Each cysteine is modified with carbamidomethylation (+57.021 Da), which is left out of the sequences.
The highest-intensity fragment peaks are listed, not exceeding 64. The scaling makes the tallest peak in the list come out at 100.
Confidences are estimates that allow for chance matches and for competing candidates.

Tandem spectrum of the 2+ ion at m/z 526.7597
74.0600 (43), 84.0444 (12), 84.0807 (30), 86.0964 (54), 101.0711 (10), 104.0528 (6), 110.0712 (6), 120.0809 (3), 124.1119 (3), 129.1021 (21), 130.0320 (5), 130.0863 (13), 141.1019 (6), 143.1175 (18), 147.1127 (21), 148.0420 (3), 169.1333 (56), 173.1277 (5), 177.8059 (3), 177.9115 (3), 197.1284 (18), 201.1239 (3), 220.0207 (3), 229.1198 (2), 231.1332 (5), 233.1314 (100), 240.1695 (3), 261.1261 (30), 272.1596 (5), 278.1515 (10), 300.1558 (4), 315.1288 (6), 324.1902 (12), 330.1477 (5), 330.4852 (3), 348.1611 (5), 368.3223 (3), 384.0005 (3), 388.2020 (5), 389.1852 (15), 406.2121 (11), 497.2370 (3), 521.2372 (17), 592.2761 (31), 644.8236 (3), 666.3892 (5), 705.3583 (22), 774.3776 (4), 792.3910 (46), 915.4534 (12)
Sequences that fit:
  M(ox)LSLADQMK, 0.99
Modifications: oxidation on M1; Calculated monoisotopic mass: 1051.5042 Da; Error: +0.6 ppm; Observed mass: 1051.505 Da
Fragment ions: {"147.1127": "y_1", "278.1515": "y_2", "406.2121": "y_3", "521.2372": "y_4", "592.2761": "y_5", "705.3583": "y_6", "792.3910": "y_7", "261.1261": "b_2", "348.1611": "b_3", "129.1021": "y_1-H2O", "130.0863": "y_1-NH3", "388.2020": "y_3-H2O", "389.1852": "y_3-NH3", "774.3776": "y_7-H2O", "197.1284": "b_2-CH4SO", "330.1477": "b_3-H2O", "233.1314": "a_2", "173.1277": "internal-LS-CO", "201.1239": "internal-LS", "272.1596": "internal-SLA", "300.1558": "internal-LAD", "315.1288": "internal-ADQ", "84.0444": "immonium Q-NH3", "84.0807": "immonium K-NH3", "86.0964": "immonium L/I", "101.0711": "immonium Q", "104.0528": "immonium M"}

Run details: Sample details: organism: Helicobacter pylori. The peptides come from proteins digested with trypsin.